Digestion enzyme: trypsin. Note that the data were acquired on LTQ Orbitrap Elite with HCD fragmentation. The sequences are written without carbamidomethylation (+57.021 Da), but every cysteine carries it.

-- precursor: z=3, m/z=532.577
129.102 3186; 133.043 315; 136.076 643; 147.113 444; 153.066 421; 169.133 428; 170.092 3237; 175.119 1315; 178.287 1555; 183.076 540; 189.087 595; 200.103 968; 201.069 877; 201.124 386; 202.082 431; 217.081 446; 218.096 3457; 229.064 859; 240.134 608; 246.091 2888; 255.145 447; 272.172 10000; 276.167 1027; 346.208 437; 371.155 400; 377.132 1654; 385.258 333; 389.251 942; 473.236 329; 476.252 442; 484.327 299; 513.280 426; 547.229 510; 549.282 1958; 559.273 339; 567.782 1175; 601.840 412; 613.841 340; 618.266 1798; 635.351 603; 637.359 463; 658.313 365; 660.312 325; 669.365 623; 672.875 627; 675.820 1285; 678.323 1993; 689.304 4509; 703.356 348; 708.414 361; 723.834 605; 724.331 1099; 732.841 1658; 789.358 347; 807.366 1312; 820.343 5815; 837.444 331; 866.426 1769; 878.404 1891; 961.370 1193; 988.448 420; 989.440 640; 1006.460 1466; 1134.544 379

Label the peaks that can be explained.
175.119 is y1 +R; 276.167 is y2 +T; 389.251 is y3 +I; 549.282 is y4 +C; 678.323 is y5 +E; 807.366 is y6 +E; 878.404 is y7 +A; 1006.460 is y8 +Q; 567.782 is y9²⁺ +K; 675.820 is y11²⁺ +SE; 732.841 is y12²⁺ +N; 246.091 is b2 +MN; 789.358 is b7; 660.312 is y5-H2O; 988.448 is y8-H2O; 989.440 is y8-NH3; 559.273 is y9-NH3²⁺; 723.834 is y12-H2O²⁺; 724.331 is y12-NH3²⁺; 229.064 is b2-NH3; 218.096 is a2; 473.236 is int SEKQ; 133.043 is immonium C(cam)

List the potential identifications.
MNSEKQAEECITR [0.99]
Another precursor seems to contribute: NMMAACDPR, charge 2, m/z 533.22; its peaks: 272.172 is y2; 377.132 is b3; 547.229 is y4; 618.266 is y5; 689.304 is y6; 820.343 is y7